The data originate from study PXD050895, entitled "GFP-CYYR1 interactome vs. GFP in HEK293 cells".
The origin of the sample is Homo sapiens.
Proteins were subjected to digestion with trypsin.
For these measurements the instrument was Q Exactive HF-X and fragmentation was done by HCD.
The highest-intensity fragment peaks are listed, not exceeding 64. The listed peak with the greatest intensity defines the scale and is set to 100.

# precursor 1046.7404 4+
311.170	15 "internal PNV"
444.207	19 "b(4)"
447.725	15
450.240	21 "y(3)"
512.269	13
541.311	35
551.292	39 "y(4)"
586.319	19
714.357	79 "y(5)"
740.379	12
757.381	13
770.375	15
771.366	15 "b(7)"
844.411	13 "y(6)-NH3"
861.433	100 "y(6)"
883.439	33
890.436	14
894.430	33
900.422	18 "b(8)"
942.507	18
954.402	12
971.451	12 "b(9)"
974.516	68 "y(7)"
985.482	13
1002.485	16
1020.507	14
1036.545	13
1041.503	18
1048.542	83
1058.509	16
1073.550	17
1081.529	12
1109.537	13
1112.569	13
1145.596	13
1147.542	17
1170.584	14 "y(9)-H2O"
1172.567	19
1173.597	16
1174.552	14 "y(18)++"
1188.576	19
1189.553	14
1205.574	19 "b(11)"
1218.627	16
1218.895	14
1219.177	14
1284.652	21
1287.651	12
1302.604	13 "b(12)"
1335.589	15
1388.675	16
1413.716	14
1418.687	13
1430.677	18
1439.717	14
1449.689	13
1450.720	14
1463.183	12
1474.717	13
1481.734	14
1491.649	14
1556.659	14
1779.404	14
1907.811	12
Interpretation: LSDQPVMEASFPNVSSFEWVKDEEDEDVLFYTFQR - 0.90
PTMs: none
Calculated monoisotopic mass: 4182.9045 Da
Explained intensity: 35%
Bond coverage: 12 of 34
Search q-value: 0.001
Neutral mass: 4182.932 Da
Stretches of unproven order: L1-Q4, P5-M7, S10-F11, N13-F17, E18-V28, F33-R35